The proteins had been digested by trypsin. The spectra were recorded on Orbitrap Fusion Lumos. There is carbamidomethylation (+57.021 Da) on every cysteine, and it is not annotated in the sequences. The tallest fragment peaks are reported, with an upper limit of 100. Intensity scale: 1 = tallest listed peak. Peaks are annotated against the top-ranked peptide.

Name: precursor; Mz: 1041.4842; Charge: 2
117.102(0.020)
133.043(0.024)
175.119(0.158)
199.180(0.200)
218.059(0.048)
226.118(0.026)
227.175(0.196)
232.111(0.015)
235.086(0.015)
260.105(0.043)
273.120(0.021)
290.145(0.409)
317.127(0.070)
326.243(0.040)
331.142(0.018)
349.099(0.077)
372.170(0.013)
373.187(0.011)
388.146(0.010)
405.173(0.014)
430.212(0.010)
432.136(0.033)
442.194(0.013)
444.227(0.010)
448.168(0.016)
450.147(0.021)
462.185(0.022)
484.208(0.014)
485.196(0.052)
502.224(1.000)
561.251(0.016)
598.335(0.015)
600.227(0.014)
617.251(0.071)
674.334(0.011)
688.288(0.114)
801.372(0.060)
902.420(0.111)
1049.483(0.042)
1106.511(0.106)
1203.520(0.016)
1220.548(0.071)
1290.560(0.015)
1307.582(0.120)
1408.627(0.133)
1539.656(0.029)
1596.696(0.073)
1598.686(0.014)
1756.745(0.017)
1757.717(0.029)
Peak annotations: 175.119 is y1 +R, 290.145 is y2 +D, 405.173 is y3 +D, 502.224 is y4 +P, 617.251 is y5 +D, 688.288 is y6 +A, 801.372 is y7 +I, 902.420 is y8 +T, 1049.483 is y9 +F, 1106.511 is y10 +G, 1220.548 is y11 +N, 1307.582 is y12 +S, 1408.627 is y13 +T, 1596.696 is y15 +GM, 227.175 is b2 +LI, 326.243 is b3 +V, 674.334 is b6 +CGM, 273.120 is y2-NH3, 388.146 is y3-NH3, 485.196 is y4-NH3, 600.227 is y5-NH3, 1203.520 is y11-NH3, 1290.560 is y12-NH3, 199.180 is a2, 218.059 is int CG, 232.111 is int VC-CO, 260.105 is int VC, 317.127 is int VCG, 349.099 is int CGM, 373.187 is int IVC, 430.212 is int IVCG, 448.168 is int VCGM, 450.147 is int CGMT, 133.043 is imm(C(cam))
First choice: LIVCGMTSNGFTIADPDDR [0.99]
PTMs: only the fixed ones
Molecular formula: C87H140N24O31S2
Precursor error: -0.9 ppm
Intensity explained: 92%
Stretches of unproven order: G5-M6